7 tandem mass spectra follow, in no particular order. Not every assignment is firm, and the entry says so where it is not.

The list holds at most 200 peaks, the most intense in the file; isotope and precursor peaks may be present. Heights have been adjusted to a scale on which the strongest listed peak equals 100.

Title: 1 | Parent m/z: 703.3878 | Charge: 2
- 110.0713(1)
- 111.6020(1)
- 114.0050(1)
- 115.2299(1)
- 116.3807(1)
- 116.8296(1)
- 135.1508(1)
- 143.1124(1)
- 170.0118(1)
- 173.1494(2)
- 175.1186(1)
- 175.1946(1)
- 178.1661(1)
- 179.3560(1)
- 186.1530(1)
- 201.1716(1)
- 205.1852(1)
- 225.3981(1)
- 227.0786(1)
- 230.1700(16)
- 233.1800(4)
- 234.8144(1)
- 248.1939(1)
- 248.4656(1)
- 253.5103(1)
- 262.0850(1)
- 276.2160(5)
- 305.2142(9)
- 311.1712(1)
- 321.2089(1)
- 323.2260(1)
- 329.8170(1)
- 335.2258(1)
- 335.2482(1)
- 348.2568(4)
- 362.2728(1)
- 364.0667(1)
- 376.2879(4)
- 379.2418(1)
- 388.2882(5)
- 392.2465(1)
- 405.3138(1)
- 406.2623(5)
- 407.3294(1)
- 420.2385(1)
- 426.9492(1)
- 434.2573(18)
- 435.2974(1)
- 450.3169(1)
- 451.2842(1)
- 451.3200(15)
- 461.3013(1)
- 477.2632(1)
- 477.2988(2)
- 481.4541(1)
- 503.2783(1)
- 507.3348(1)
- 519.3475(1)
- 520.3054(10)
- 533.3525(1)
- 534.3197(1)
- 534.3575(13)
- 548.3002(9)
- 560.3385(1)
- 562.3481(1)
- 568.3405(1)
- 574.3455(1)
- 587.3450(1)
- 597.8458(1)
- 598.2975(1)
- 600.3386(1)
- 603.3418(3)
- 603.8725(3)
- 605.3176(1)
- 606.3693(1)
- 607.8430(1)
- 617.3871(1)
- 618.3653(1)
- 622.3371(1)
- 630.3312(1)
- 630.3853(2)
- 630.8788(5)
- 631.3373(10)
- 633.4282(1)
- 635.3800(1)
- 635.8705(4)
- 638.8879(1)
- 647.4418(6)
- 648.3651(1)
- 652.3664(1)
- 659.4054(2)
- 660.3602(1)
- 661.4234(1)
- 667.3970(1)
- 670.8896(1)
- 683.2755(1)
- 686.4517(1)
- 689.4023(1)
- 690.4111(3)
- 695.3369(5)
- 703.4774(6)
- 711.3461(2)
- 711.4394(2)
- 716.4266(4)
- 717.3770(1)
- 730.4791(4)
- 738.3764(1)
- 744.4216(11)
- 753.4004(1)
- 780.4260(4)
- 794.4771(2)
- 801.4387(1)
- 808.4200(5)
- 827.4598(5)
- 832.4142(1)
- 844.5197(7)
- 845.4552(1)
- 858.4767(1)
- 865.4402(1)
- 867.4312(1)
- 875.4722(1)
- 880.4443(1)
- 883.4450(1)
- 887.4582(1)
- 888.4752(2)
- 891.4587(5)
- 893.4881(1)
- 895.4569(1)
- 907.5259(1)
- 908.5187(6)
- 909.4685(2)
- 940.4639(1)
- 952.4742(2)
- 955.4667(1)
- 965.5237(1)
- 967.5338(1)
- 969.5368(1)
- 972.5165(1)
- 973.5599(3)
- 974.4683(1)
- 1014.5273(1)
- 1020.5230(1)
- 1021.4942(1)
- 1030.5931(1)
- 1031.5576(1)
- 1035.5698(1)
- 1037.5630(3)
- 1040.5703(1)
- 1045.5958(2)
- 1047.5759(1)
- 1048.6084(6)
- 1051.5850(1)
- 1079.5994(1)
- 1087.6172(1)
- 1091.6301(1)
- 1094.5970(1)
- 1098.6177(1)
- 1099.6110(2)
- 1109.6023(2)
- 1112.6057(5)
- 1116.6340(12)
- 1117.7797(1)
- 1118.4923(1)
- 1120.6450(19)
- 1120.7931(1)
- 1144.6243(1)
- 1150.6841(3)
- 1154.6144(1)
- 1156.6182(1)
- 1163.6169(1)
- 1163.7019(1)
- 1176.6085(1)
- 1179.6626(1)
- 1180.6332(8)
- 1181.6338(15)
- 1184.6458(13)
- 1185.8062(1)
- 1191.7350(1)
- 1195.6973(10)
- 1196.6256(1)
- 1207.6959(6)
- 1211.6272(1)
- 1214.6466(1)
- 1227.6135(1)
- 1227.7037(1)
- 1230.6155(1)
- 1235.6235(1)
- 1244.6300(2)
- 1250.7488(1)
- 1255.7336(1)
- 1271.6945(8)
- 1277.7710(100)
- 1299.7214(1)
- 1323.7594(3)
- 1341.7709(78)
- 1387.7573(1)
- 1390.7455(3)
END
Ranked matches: not identified
Precursor neutral mass: 1404.761 Da

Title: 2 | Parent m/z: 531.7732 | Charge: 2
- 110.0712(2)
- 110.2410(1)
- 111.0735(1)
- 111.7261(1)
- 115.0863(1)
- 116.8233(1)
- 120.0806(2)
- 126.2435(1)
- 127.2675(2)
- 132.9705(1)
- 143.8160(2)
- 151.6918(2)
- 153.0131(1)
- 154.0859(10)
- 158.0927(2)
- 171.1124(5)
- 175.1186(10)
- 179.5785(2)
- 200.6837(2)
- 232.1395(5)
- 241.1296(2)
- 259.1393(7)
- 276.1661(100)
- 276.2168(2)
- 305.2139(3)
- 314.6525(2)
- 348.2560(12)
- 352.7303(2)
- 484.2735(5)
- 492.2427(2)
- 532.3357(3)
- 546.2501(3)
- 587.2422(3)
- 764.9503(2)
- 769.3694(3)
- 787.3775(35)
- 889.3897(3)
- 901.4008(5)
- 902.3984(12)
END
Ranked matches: no confident match
Precursor neutral mass: 1061.532 Da

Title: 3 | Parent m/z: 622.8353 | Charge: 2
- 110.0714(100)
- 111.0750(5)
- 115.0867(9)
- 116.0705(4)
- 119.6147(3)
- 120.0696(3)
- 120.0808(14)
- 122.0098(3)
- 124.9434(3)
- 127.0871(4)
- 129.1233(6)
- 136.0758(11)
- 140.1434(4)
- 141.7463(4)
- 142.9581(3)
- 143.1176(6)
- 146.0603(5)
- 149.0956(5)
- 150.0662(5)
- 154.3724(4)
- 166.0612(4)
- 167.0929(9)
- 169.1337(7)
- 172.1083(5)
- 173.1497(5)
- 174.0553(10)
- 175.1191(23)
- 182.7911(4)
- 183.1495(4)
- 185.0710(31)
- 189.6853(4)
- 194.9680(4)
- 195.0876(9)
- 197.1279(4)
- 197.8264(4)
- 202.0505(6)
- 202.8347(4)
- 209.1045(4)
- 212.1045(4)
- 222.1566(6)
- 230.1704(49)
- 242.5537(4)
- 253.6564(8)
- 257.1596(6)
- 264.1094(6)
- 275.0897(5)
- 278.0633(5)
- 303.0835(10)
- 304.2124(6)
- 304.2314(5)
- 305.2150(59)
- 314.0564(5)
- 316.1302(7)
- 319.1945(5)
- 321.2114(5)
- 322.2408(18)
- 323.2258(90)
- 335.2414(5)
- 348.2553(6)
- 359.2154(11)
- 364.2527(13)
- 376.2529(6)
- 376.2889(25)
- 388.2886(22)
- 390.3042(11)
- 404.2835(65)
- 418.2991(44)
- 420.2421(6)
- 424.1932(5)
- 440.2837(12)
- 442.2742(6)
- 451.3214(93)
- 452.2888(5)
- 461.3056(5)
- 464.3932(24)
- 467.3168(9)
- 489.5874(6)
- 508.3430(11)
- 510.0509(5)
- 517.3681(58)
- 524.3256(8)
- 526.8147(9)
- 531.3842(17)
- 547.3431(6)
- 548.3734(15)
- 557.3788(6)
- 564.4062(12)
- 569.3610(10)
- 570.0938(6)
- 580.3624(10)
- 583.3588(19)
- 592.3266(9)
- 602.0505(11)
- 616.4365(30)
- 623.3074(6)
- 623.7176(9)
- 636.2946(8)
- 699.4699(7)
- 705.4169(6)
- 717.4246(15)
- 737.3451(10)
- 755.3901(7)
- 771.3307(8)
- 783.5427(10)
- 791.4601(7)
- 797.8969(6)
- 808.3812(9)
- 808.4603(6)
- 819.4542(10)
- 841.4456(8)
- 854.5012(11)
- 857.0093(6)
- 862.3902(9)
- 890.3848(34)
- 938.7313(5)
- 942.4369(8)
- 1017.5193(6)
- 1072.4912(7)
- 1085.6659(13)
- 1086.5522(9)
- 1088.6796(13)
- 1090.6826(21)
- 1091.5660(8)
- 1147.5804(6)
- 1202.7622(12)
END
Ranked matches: unassigned
Precursor neutral mass: 1243.656 Da

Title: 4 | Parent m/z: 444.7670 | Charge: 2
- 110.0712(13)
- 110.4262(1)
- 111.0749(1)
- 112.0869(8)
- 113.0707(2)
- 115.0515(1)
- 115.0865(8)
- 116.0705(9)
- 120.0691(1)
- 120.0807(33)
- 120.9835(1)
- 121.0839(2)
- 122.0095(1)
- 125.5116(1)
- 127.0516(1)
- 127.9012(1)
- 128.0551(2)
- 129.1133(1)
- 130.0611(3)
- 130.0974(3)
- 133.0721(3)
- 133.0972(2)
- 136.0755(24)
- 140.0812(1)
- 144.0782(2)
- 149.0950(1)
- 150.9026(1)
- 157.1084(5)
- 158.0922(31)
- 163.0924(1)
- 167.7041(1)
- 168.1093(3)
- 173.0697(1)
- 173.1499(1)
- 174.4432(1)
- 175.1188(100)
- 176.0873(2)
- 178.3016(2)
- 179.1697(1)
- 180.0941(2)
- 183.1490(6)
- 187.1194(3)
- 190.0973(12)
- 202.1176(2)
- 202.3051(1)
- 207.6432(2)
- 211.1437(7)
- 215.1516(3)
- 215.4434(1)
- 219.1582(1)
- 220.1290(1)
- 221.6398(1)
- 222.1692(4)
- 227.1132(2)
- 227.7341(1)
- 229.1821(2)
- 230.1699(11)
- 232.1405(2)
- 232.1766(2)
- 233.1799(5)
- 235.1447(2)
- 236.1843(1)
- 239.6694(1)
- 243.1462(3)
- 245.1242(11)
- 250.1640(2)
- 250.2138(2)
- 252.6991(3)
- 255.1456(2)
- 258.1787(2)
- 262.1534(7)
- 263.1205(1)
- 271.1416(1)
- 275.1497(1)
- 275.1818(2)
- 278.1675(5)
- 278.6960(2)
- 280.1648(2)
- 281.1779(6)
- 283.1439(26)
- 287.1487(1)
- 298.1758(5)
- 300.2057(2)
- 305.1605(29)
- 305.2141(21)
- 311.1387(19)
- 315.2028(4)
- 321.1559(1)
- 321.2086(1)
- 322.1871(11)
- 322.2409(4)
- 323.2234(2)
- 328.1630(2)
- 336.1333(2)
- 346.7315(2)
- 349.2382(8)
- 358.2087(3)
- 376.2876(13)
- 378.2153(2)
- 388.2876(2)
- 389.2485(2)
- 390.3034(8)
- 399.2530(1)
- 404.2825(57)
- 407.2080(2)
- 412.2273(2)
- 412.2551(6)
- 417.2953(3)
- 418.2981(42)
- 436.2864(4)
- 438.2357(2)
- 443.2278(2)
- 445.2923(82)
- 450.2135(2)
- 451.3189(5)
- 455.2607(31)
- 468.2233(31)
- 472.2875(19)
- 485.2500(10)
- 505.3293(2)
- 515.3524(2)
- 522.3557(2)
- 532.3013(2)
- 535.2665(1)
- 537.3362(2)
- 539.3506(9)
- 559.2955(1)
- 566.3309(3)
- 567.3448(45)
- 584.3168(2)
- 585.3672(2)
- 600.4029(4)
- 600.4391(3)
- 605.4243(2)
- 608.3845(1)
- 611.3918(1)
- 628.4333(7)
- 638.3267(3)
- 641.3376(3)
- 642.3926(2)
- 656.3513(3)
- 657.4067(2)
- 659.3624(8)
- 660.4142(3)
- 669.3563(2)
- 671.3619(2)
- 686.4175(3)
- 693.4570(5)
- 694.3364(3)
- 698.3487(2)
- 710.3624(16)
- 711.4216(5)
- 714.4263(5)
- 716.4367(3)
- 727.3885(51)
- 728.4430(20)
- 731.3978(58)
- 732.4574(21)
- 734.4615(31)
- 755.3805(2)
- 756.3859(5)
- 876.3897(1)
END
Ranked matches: unknown
Precursor neutral mass: 887.519 Da

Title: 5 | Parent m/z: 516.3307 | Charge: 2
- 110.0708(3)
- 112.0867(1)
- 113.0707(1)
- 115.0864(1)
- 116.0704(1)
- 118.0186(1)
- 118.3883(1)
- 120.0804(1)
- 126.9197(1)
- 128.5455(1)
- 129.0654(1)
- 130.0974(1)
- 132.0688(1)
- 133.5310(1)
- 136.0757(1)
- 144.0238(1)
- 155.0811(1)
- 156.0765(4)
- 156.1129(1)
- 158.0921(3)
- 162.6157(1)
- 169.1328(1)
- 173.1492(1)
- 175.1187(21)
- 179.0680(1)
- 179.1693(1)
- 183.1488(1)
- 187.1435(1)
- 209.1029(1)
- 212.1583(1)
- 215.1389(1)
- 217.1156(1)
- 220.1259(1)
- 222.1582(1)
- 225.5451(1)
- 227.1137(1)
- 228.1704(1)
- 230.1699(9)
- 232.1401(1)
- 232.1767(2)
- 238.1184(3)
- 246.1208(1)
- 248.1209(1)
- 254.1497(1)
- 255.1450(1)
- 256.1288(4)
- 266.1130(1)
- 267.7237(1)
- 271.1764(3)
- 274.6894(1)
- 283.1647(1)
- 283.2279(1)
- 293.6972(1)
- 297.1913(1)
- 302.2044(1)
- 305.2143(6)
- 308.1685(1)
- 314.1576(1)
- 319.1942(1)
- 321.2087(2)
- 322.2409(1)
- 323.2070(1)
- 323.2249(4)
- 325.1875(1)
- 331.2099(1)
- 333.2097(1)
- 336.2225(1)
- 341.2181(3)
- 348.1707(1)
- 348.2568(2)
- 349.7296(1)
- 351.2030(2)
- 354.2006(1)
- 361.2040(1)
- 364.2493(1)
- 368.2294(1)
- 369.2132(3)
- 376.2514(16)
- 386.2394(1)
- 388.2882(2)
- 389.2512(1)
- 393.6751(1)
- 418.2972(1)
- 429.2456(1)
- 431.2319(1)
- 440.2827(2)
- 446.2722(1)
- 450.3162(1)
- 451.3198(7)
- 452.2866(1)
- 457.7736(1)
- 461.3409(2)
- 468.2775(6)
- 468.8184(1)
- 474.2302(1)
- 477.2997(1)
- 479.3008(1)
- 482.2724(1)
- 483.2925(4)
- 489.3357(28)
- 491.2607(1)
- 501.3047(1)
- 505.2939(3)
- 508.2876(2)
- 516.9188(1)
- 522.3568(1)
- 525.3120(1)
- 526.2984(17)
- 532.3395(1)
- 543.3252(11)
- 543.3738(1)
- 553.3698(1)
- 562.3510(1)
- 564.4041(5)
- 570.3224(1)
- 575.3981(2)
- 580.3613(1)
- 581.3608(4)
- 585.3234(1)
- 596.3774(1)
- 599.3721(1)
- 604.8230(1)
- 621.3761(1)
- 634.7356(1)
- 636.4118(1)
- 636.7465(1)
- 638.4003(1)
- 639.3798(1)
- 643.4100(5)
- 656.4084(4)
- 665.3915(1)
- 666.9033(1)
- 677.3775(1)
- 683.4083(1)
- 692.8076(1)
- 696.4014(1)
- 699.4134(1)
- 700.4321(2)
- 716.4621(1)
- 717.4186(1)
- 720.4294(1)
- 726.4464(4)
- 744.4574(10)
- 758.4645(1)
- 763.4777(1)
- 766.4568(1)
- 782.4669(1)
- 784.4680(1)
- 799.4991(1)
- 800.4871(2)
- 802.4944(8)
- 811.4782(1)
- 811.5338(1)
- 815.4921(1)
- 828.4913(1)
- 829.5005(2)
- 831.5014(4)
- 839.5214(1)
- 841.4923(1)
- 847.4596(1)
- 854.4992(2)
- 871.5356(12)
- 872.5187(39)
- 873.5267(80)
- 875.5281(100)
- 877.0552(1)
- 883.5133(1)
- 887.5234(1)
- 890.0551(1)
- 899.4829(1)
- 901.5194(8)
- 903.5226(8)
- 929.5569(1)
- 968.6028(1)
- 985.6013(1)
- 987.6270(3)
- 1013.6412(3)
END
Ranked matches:
1. [TMTpro]-ALPGTLR: 75%
Precursor neutral mass: 1030.647 Da
Peaks accounted for:
175.1187	y_1
389.2512	y_3
446.2722	y_4
543.3252	y_5
656.4084	y_6
376.2514	b_1
489.3357	b_2
643.4100	b_4
744.4574	b_5
158.0921	y_1-NH3
271.1764	y_2-NH3
429.2456	y_4-NH3
525.3120	y_5-H2O
526.2984	y_5-NH3
638.4003	y_6-H2O
639.3798	y_6-NH3
726.4464	b_5-H2O
348.2568	a_1
461.3409	a_2
716.4621	a_5
238.1184	internal-PGT-H2O
256.1288	internal-PGT
369.2132	internal-LPGT
112.0867	imm(R-NH3)
305.2143	intact tag

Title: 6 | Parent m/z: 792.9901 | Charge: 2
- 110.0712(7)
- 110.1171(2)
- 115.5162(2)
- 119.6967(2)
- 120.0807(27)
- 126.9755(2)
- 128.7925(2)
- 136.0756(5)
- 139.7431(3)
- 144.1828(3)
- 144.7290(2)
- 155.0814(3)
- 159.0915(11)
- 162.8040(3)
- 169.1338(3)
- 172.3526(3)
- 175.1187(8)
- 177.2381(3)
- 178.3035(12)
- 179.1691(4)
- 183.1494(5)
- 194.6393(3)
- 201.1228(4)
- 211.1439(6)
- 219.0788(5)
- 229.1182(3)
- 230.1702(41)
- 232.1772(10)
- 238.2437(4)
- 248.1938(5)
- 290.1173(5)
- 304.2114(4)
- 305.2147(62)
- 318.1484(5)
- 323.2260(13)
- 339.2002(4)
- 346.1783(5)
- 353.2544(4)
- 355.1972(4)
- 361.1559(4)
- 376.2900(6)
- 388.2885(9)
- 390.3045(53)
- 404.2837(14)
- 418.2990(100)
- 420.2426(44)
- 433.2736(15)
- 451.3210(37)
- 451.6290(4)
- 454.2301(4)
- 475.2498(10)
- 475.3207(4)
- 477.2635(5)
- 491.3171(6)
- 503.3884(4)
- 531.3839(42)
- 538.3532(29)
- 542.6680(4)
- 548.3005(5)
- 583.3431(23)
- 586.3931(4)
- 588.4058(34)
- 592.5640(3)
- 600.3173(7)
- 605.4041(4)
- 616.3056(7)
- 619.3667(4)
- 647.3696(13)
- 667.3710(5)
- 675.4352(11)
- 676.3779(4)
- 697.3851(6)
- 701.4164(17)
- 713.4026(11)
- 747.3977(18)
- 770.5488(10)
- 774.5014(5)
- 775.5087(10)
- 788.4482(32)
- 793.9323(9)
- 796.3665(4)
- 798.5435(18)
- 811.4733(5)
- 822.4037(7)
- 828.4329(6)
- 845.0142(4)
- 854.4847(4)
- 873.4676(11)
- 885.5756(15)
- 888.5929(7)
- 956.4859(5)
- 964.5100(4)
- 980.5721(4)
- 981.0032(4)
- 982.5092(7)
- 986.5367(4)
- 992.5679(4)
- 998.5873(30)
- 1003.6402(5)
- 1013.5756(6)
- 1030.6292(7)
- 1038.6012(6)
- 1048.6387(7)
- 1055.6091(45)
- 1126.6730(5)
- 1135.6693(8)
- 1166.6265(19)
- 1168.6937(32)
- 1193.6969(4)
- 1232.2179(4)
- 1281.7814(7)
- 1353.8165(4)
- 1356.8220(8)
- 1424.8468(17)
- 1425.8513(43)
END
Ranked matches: unassigned
Precursor neutral mass: 1583.966 Da

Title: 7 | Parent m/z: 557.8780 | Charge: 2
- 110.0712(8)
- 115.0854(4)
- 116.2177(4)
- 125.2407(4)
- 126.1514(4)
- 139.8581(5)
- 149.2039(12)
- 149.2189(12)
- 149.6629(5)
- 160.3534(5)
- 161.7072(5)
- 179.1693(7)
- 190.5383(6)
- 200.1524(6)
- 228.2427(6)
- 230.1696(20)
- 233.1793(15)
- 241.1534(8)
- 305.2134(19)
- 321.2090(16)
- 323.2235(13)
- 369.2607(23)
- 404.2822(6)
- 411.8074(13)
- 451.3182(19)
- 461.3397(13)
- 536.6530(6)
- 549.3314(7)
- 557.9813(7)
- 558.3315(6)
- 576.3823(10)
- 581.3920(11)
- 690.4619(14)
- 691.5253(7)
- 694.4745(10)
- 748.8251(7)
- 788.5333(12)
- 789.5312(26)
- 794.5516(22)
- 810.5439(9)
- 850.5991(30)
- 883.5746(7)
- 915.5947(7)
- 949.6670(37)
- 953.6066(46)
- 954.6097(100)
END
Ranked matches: unknown
Precursor neutral mass: 1113.741 Da

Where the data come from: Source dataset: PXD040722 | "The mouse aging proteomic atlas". The sample was taken from Mus musculus. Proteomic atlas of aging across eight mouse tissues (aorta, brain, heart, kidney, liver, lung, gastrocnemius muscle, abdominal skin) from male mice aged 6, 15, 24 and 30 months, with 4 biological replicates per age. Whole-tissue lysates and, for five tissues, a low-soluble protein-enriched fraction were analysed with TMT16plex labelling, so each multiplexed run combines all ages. enzyme=trypsin. MS used: Orbitrap Fusion Lumos.